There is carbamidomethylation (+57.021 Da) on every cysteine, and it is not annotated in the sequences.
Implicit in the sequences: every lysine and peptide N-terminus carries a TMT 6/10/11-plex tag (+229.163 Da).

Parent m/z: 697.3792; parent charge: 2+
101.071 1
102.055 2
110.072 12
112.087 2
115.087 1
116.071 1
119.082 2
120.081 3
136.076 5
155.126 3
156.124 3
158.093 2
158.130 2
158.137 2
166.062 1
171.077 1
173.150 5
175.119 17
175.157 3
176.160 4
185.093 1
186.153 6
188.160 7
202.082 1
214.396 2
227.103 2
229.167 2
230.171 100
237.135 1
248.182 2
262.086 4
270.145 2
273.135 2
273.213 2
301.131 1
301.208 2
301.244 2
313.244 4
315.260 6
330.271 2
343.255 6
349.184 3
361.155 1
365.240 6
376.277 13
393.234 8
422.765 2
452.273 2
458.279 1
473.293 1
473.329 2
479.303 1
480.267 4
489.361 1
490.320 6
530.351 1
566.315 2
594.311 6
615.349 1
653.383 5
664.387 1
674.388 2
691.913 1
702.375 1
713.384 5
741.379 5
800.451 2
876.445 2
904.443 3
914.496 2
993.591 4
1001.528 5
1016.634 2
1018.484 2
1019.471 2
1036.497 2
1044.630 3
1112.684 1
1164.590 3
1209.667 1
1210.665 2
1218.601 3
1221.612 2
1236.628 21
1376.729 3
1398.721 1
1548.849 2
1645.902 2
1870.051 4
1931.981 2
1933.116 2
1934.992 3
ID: YSNFYNK
ID confidence: confident, 99%
Modified residues: only the fixed ones | Molecular formula: C60[13C]8H98N12[15N]2O17 | Calculated mass: 1392.7443 Da | Mass error: -0.4 ppm | Backbone bonds with an ion: 6 of 6 | Protein's organism: Homo sapiens | Measured neutral mass: 1392.744 Da
Assigned peaks: 120.081 imm(F), 136.076 imm(Y), 230.171 tag ion, 365.240 a_1, 376.277 y_1, 393.234 b_1, 452.273 a_2, 473.293 y_2-NH3, 480.267 b_2, 490.320 y_2, 566.315 a_3, 594.311 b_3, 653.383 y_3, 713.384 a_4, 741.379 b_4, 800.451 y_4, 876.445 a_5, 904.443 b_5, 914.496 y_5, 1001.528 y_6, 1018.484 b_6

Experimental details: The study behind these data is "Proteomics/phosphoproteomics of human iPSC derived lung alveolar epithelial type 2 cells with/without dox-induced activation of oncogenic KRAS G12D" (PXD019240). The sample analysed here came from Homo sapiens. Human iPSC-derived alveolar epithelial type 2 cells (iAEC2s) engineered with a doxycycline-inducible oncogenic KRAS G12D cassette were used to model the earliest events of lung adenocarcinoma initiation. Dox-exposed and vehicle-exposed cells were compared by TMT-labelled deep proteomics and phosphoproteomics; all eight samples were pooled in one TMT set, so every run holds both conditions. Sample details: strain: iPSC line with NKX2-1 GFP and SFTPC tdTomato reporters; material: iPSC-derived alveolar epithelial type 2 cells; genotype: doxycycline-inducible KRAS G12D in AAVS1; extract: whole proteome; tmt mix: doxycycline vs vehicle. Digestion: trypsin. Source instrument: Q Exactive HF-X. These are deconvoluted peaks, so an ion of higher charge, the precursor included, can appear at its 1+ m/z.